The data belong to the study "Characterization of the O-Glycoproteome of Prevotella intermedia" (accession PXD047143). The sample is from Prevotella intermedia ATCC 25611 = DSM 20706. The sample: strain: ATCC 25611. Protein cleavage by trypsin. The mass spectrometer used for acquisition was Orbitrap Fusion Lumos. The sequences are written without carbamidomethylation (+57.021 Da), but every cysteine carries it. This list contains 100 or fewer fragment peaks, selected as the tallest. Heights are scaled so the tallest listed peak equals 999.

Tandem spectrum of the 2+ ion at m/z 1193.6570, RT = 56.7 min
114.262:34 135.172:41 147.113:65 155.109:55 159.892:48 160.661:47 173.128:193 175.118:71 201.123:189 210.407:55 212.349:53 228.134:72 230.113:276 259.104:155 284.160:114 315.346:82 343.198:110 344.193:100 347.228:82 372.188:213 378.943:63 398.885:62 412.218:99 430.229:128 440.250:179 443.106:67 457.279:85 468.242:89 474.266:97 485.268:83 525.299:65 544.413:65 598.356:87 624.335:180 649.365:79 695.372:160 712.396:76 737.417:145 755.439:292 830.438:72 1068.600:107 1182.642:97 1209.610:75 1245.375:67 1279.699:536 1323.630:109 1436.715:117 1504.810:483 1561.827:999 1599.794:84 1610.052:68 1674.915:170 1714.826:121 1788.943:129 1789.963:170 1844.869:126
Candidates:
1. GSNLLLNIGPQPNGE[Methyl]LPALALDR, highly likely
Elemental formula: C105H176N30O33
Mass error: -0.9 ppm
Observed mass: 2385.299 Da
Residues whose order the peaks leave open: G1-N3, P10-Q11, G14-L16, P17-L19, A20-D22
Explained peaks:
1561.827 y15+
1279.699 y12+
1504.810 y14+
755.439 y7+
372.188 b4+
1674.915 y16+
695.372 b7-NH3+
259.104 b3+
1788.943 y17+
1068.600 y10+
344.193 a4+
1182.642 y11+
474.266 y4+
468.242 b5-NH3+
598.356 b6+
457.279 a5+
485.268 b5+
712.396 b7+
228.134 internal NL
175.118 y1+